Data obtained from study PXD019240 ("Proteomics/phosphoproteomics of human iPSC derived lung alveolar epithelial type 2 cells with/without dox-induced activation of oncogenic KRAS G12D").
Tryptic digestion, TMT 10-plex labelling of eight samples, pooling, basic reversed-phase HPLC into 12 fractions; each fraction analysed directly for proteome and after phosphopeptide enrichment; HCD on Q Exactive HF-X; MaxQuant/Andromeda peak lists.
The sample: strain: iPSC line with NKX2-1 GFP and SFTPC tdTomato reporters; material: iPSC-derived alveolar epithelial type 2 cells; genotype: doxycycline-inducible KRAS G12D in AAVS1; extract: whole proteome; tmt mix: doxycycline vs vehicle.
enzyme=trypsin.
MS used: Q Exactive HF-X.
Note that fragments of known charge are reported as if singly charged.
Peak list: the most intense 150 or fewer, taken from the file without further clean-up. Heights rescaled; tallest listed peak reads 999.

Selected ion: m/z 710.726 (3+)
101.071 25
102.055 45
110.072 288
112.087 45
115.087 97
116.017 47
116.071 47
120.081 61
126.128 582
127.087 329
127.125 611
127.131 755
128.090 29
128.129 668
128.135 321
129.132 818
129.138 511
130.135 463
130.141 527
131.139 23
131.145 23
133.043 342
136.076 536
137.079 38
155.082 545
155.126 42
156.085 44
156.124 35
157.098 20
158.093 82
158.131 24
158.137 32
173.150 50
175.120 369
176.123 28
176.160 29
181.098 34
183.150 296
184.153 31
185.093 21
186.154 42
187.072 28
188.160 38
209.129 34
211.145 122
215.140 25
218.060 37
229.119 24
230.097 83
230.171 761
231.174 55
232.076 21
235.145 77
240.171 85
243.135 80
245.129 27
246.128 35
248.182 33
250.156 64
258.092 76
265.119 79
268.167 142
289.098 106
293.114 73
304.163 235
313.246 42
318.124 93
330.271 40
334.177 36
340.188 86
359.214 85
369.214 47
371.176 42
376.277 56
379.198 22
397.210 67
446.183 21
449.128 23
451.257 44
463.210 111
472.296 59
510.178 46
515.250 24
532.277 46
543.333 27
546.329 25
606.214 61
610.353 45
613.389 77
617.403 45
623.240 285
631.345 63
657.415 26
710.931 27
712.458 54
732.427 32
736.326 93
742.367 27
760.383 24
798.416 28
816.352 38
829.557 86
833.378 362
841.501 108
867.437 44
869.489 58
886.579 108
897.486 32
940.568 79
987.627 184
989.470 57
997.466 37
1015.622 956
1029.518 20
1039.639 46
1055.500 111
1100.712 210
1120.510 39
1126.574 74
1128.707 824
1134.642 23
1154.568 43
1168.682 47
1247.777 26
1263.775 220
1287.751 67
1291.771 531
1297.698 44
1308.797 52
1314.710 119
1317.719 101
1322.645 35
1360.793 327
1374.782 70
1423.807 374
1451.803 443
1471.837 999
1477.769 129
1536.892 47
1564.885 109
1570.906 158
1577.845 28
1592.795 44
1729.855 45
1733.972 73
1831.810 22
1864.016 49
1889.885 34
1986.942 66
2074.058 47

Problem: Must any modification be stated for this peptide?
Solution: Yes, record a TMT 6/10/11-plex tag on K10.

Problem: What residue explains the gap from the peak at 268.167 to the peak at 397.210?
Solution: That is a gap of 129.043, so it matches glutamate (E) (residue mass 129.043).

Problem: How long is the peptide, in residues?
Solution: A total of 17 residues.

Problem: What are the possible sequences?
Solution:
1) GPLEYVPSAK[+229.1629]VEVVEER [0.99]

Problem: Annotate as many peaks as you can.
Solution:
175.120	y1 +R
304.163	y2 +E
532.277	y4 +VE
631.345	y5 +V
760.383	y6 +E
1287.751	y9 +AK[+229.1629]V
1374.782	y10 +S
1471.837	y11 +P
1570.906	y12 +V
1733.972	y13 +Y
155.082	b2 +GP
268.167	b3 +L
397.210	b4 +E
158.093	y1-NH3
515.250	y4-NH3
250.156	b3-H2O
379.198	b4-H2O
240.171	a3
369.214	a4
340.188	PLE internal
613.389	PSAK[+229.1629] internal
657.415	AK[+229.1629]VE internal
712.458	PSAK[+229.1629]V internal
841.501	PSAK[+229.1629]VE internal
102.055	E immonium
112.087	R-NH3 immonium
136.076	Y immonium
230.171	tag ion
126.128	tag reporter
127.125	tag reporter
127.131	tag reporter
128.129	tag reporter
128.135	tag reporter
129.132	tag reporter
129.138	tag reporter
130.135	tag reporter
130.141	tag reporter
131.139	tag reporter
131.145	tag reporter
137.079	Y immonium 13C
156.085	b2 13C
176.123	y1 13C
231.174	tag ion 13C